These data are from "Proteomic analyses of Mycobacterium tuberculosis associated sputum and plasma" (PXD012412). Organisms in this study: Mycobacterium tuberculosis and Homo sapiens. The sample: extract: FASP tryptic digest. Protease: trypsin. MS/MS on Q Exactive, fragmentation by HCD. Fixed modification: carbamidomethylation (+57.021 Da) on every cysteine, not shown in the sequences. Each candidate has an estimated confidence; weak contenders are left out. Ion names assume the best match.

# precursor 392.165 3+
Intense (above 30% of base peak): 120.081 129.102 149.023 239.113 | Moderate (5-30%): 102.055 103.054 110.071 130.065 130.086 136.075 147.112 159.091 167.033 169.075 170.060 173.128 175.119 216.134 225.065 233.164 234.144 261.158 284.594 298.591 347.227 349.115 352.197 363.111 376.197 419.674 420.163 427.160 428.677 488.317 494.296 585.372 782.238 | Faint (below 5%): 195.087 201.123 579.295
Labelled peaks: [(102.055, "Imm-E"), (120.081, "Imm-F"), (129.102, "y1-H2O"), (130.086, "y1-NH3"), (147.112, "y1"), (159.091, "Imm-W"), (428.677, "y7-H2O²⁺"), (782.238, "b6")]
What it could be:
1. NWEQEGVFK plus a calcium ion in place of two protons (+37.947 Da), site not determined, 40%
2. none of these, 60%
Measured neutral mass: 1173.473 Da